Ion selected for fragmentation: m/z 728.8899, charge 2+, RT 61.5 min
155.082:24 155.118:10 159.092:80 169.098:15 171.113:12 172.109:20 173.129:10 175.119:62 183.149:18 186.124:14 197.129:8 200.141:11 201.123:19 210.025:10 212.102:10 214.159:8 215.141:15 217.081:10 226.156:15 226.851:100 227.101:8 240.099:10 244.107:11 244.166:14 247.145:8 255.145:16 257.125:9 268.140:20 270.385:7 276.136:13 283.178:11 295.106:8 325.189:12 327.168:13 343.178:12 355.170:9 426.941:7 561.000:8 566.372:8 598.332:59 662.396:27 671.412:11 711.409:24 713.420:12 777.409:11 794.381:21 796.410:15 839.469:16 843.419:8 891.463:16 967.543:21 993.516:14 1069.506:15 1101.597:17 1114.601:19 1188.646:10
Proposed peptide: VGWFQQIPGTAPR
Certainty: high
Molecular formula: C68H101N19O17
Monoisotopic mass: 1455.7623 Da
Error: +2.0 ppm
Cleavages seen: 6 of 12
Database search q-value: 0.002
Observed mass: 1455.765 Da
Residues whose order the peaks leave open: V1-W3, P8-P12
Fragment ions: imm(W) 159.092, y(1)+ 175.119, y(2)-NH3+ 255.145, int(PGTA) 327.168, b(3)+ 343.178, y(6)+ 598.332, y(7)+ 711.409, y(8)+ 839.469, y(9)+ 967.543, y(10)+ 1114.601

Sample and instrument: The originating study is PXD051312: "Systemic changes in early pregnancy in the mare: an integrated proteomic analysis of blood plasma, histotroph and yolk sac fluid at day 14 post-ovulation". Source species: Equus caballus. The sample: health: non-pregnant; time: day 14 post-ovulation. Digestion protease: trypsin. Fragmentation was carried out by HCD.